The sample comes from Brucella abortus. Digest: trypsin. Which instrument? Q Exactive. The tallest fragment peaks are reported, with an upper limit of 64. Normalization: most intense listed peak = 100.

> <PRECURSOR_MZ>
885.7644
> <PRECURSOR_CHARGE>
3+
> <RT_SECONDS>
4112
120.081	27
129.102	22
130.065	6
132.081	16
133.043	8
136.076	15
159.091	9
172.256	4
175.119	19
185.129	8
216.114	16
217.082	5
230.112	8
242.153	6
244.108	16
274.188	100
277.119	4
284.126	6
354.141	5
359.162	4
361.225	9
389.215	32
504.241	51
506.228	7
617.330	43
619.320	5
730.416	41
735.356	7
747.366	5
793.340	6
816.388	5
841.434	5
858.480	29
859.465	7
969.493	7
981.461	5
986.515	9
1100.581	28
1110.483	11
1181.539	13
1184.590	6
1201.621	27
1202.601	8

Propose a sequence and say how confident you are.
{"LAGFTQESFEAC[Carbamidomethyl]LTNQQLLN[Deamidated]DVR": "98%"}

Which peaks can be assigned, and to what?
120.081 = imm(F), 133.043 = imm(C(cam)), 175.119 = y1, 185.129 = b2, 217.082 = internal-ES, 230.112 = internal-TQ, 242.153 = b3, 244.108 = y4-NH3++, 274.188 = y2, 277.119 = internal-FE, 361.225 = a4, 389.215 = b4, 504.241 = y4, 506.228 = internal-FTQE, 617.330 = y5, 730.416 = y6, 747.366 = b7, 816.388 = b8-H2O, 841.434 = y7-NH3, 858.480 = y7, 969.493 = y8-NH3, 981.461 = b9, 986.515 = y8, 1100.581 = y9, 1181.539 = b11, 1184.590 = y10-NH3, 1201.621 = y10